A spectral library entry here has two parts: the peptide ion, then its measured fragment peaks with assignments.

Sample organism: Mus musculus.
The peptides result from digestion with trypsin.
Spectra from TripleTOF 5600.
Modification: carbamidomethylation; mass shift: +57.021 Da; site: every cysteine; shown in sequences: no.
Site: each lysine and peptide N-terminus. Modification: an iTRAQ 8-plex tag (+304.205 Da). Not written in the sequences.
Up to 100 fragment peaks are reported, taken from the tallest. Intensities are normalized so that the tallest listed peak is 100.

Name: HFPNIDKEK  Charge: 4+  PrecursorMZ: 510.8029
110.070 <38%> "imm H";
129.105 <5%>;
136.075 <5%>;
139.089 <8%>;
141.094 <18%>;
143.098 <14%>;
143.107 <8%>;
144.105 <6%>;
145.100 <21%>;
145.111 <11%>;
147.107 <12%>;
149.116 <7%>;
157.089 <5%>;
157.099 <5%>;
158.079 <8%>;
158.092 <5%>;
159.086 <5%>;
160.087 <100%>;
161.097 <5%>;
161.111 <9%>;
162.095 <21%>;
163.095 <11%>;
165.115 <6%>;
166.101 <7%>;
167.082 <6%>;
170.116 <5%>;
172.124 <11%>;
174.102 <9%>;
174.131 <7%>;
175.120 <9%>;
189.117 <5%>;
201.183 <52%>;
202.121 <5%>;
203.182 <20%>;
205.189 <9%>;
212.102 <28%>;
215.168 <6%>;
216.170 <8%>;
217.137 <5%>;
219.192 <37%>;
221.194 <12%>;
223.200 <5%>;
229.182 <27%>;
285.130 <5%>;
304.227 <4%>;
305.207 <35%>;
317.206 <10%>;
322.229 <5%>;
323.222 <14%>;
325.209 <7%>;
335.226 <7%>;
363.223 <5%>;
388.292 <5%>;
409.228 <5%>;
414.269 <22%> "y5^3";
418.294 <6%>;
440.280 <5%>;
442.267 <57%>;
442.271 <14%> "b1";
443.283 <11%>;
451.313 <23%> "y1";
451.333 <13%>;
481.304 <4%>;
484.622 <4%> "y7^3";
502.279 <4%>;
526.223 <4%>;
534.347 <5%>;
561.334 <10%>;
561.341 <5%> "a2";
562.345 <10%> "y2-18";
568.320 <5%>;
580.331 <4%>;
580.357 <11%> "y2";
589.336 <10%> "b2";
605.328 <5%>;
665.367 <4%>;
677.900 <4%> "y6^2";
683.386 <5%>;
690.438 <11%>;
694.386 <6%>;
708.457 <10%>;
792.446 <9%>;
794.414 <6%>;
800.430 <4%> "b4";
800.452 <4%>;
823.485 <7%>;
849.511 <6%>;
867.528 <4%>;
973.576 <4%>;
994.640 <6%> "y3-18";
1012.670 <7%> "y3";
1020.667 <13%>;
1022.641 <4%>;
1050.594 <4%>;
1127.659 <7%>;
1127.701 <9%> "y4";
1147.657 <12%>;
1157.657 <6%>;
1239.774 <4%>;
1451.857 <13%> "y7"
How sure: 99%

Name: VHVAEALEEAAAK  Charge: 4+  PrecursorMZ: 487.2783
102.057 <9%>;
104.053 <10%>;
110.070 <19%> "imm H";
136.077 <11%>;
141.092 <21%>;
143.096 <18%>;
143.105 <22%>;
145.102 <31%>;
147.107 <19%>;
158.089 <10%>;
159.100 <18%>;
160.086 <96%>;
161.091 <9%>;
162.096 <12%>;
163.096 <9%>;
171.057 <8%>;
172.123 <62%>;
173.134 <13%>;
175.118 <39%>;
188.148 <8%>;
201.181 <51%>;
203.122 <11%>;
203.184 <21%>;
219.055 <8%>;
219.192 <25%>;
221.193 <14%>;
229.182 <32%>;
255.084 <19%>;
257.094 <8%>;
271.172 <11%> "b2^2";
273.119 <12%>;
281.137 <10%>;
290.142 <11%>;
304.227 <14%>;
305.207 <38%>;
305.211 <29%> "cleaved tag";
321.214 <11%>;
323.223 <19%>;
362.230 <18%>;
374.226 <9%>;
376.288 <22%> "a1";
389.250 <13%>;
390.300 <7%>;
392.243 <15%>;
404.279 <100%> "b1";
418.294 <22%>;
432.284 <8%>;
432.306 <9%>;
433.265 <13%>;
433.299 <18%>;
433.317 <10%>;
440.277 <57%>;
441.208 <11%>;
451.319 <39%> "y1";
472.257 <27%>;
473.197 <9%>;
476.247 <20%>;
496.271 <17%>;
501.386 <9%>;
503.353 <14%>;
509.292 <8%> "y7-18^2";
522.346 <14%> "y2";
527.351 <8%>;
535.820 <8%>;
537.292 <8%>;
541.336 <17%> "b2";
548.275 <10%>;
548.370 <10%>;
555.349 <9%>;
560.359 <22%>;
560.380 <8%>;
561.321 <13%>;
584.301 <11%>;
584.331 <7%>;
601.343 <8%>;
603.406 <7%>;
631.415 <18%>;
632.358 <14%>;
632.380 <13%>;
634.393 <7%>;
640.404 <11%> "b3";
657.881 <9%>;
658.371 <9%>;
664.428 <7%> "y4";
722.393 <18%>;
762.452 <10%>;
840.485 <20%> "b5";
863.430 <8%>;
880.473 <9%>;
882.487 <8%>;
897.456 <8%>;
911.525 <16%> "b6";
926.503 <9%>;
971.534 <8%>;
973.613 <19%>;
1056.599 <18%>;
1139.573 <12%>;
1153.640 <11%> "b8";
1184.657 <13%>;
1444.740 <11%>
How sure: 90%

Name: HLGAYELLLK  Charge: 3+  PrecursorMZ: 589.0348
110.069 <51%> "imm H";
136.074 <37%> "imm Y";
139.086 <12%>;
141.090 <26%>;
143.100 <41%>;
143.109 <19%>;
145.101 <42%>;
147.108 <34%>;
153.112 <15%>;
155.083 <12%>;
157.096 <18%>;
158.081 <24%>;
159.106 <19%>;
160.090 <64%>;
161.108 <24%>;
162.094 <25%>;
163.108 <28%>;
169.125 <13%>;
171.056 <18%>;
174.107 <17%>;
175.120 <15%>;
201.182 <74%>;
203.179 <22%>;
205.191 <12%>;
213.093 <18%>;
219.054 <15%>;
219.192 <54%>;
221.194 <33%>;
255.086 <28%>;
257.093 <12%>;
304.210 <11%>;
305.210 <46%> "cleaved tag";
306.690 <14%> "b3^2";
323.216 <30%>;
323.229 <14%>;
328.209 <11%>;
346.217 <11%>;
358.168 <10%>;
376.275 <10%>;
404.278 <17%>;
406.257 <10%>;
408.246 <10%>;
409.235 <10%>;
414.276 <14%> "a1";
418.292 <31%>;
419.249 <10%>;
423.745 <10%> "b5^2";
433.293 <12%>;
434.254 <10%>;
440.279 <32%>;
441.277 <12%>;
442.265 <37%> "b1";
451.314 <100%> "y1";
452.281 <10%>;
461.303 <14%>;
465.336 <10%>;
474.262 <12%>;
488.267 <43%> "b6^2";
496.273 <10%>;
508.341 <10%>;
513.284 <10%>;
518.332 <17%>;
539.285 <12%>;
548.332 <12%>;
552.365 <10%>;
555.355 <12%> "b2";
562.371 <11%>;
563.314 <11%>;
563.404 <10%>;
564.400 <55%> "y2";
565.358 <17%>;
575.303 <15%>;
582.336 <11%>;
604.360 <18%>;
620.358 <10%>;
624.364 <11%>;
657.362 <17%>;
674.421 <10%>;
676.394 <16%>;
677.481 <11%> "y3";
683.414 <27%> "b4";
683.421 <17%>;
702.417 <12%>;
706.396 <10%>;
760.437 <15%>;
802.459 <14%>;
818.485 <13%> "a5";
818.493 <10%>;
846.482 <14%> "b5";
876.515 <13%>;
917.578 <12%>;
975.518 <36%> "b6";
976.509 <11%>;
997.589 <10%>;
1004.550 <11%>;
1088.613 <24%> "b7";
1088.627 <11%>;
1089.588 <10%>;
1175.769 <13%>;
1460.931 <15%>
How sure: 99%

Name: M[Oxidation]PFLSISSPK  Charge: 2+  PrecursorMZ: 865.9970
141.099 <9%>;
143.103 <8%>;
145.103 <7%>;
160.089 <13%>;
201.182 <16%>;
203.187 <7%>;
217.132 <7%>;
219.189 <15%>;
219.199 <15%>;
221.196 <7%>;
305.214 <11%> "cleaved tag";
330.177 <3%>;
344.256 <4%>;
348.195 <11%> "FLS internal";
358.220 <3%>;
360.259 <4%>;
388.250 <33%>;
397.175 <3%>;
418.318 <3%>;
427.231 <4%>;
440.254 <5%>;
451.313 <11%> "y1";
452.229 <11%>;
452.248 <30%> "b1";
512.302 <3%>;
530.356 <4%> "y2-18";
533.310 <3%>;
538.346 <4%>;
548.375 <22%> "y2";
618.360 <3%>;
622.358 <3%>;
632.387 <6%>;
635.421 <7%>;
646.342 <4%>;
675.435 <3%>;
696.374 <6%> "b3";
704.407 <5%>;
722.420 <4%>;
722.446 <10%> "y4";
809.463 <7%> "b4";
818.454 <4%>;
832.487 <5%> "b5-64";
834.028 <7%>;
835.519 <14%> "y5";
857.007 <5%> "precursor-18^2";
922.548 <12%> "y6";
960.486 <4%>;
975.540 <5%>;
978.514 <3%>;
991.568 <4%> "b6-18";
1014.594 <3%>;
1032.593 <3%>;
1101.620 <5%>;
1119.629 <3%> "b8-64";
1144.618 <3%>;
1165.615 <6%> "b8-18";
1183.624 <4%> "b8";
1279.757 <42%> "y9";
1280.727 <6%>;
1280.778 <8%>;
1362.761 <13%>;
1362.818 <13%>;
1363.839 <3%>;
1426.800 <16%>;
1426.867 <4%>;
1448.815 <7%>;
1666.996 <26%>;
1730.996 <100%> "precursor"
How sure: 99%

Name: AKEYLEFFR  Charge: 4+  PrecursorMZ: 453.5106
102.056 <15%> "imm E";
110.069 <23%>;
112.086 <12%> "imm R-17";
136.073 <100%> "imm Y";
136.083 <20%>;
141.089 <17%>;
143.102 <41%>;
145.097 <22%>;
145.110 <15%>;
147.104 <20%>;
147.112 <12%>;
158.090 <32%> "y1-17";
160.085 <17%>;
161.110 <14%>;
163.107 <14%>;
165.115 <12%>;
166.101 <16%>;
169.099 <11%>;
170.096 <11%>;
171.055 <12%>;
175.118 <47%> "y1";
188.151 <13%>;
190.096 <20%>;
201.182 <55%>;
203.183 <15%>;
205.189 <15%>;
215.133 <35%>;
219.193 <40%>;
221.195 <17%>;
231.118 <14%>;
232.138 <18%>;
243.132 <14%>;
249.120 <21%>;
249.161 <21%>;
256.128 <20%>;
267.150 <11%>;
277.156 <11%>;
297.215 <16%>;
304.224 <18%>;
305.159 <18%> "y2-17";
305.205 <82%>;
305.208 <36%> "cleaved tag";
306.151 <11%>;
322.187 <9%> "y2";
322.208 <11%>;
323.175 <14%>;
325.208 <8%>;
348.252 <13%> "a1";
376.242 <46%> "b1";
376.258 <20%>;
378.195 <8%>;
388.278 <11%>;
390.197 <10%>;
393.272 <17%>;
404.278 <10%>;
435.266 <10%>;
436.234 <16%>;
436.257 <22%>;
440.274 <21%>;
445.783 <13%>;
451.317 <23%>;
456.276 <8%>;
461.303 <14%>;
469.256 <83%> "y3";
487.326 <11%>;
494.236 <13%>;
504.342 <13%>;
508.334 <8%>;
522.353 <12%>;
525.310 <8%>;
529.837 <9%>;
544.336 <7%>;
580.290 <34%> "y4-18";
582.359 <12%>;
589.366 <7%>;
590.361 <9%>;
596.356 <8%>;
598.303 <92%> "y4";
598.324 <14%>;
605.400 <8%>;
633.376 <9%>;
633.400 <11%>;
664.421 <8%>;
695.440 <8%>;
711.378 <56%> "y5";
711.396 <21%>;
719.403 <8%>;
754.404 <8%>;
779.566 <15%>;
792.492 <7%>;
796.444 <7%>;
808.546 <54%> "b2";
874.457 <27%> "y6";
875.426 <11%>;
905.595 <10%>;
909.605 <26%> "a3";
937.581 <66%> "b3";
985.493 <8%> "y7-18";
1072.666 <15%>;
1100.652 <26%> "b4"
How sure: 99%